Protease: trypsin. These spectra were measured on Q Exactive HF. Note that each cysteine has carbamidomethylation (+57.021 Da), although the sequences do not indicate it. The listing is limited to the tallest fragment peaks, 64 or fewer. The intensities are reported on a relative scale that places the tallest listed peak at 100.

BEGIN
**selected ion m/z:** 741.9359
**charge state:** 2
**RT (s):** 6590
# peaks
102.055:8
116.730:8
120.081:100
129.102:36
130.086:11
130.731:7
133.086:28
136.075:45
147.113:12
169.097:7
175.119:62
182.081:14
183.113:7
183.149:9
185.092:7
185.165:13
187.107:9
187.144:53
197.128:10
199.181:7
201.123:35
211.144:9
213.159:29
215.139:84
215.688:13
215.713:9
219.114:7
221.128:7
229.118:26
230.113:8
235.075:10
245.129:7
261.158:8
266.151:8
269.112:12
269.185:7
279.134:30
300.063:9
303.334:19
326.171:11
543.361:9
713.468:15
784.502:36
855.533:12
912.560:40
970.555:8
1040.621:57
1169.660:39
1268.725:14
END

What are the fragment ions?
y1 175.119 | y5 543.361 | y7 713.468 | y8 784.502 | y9 855.533 | y10 912.560 | y12 1040.621 | y13 1169.660 | y14 1268.725 | b2 215.139 | b2-H2O 197.128 | a2 187.144 | int. LV-CO 185.165 | int. VE-CO 201.123 | int. LV 213.159 | int. VE 229.118 | Imm-E 102.055

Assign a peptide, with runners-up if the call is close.
TLVEGAGAAGLAALLR [0.99]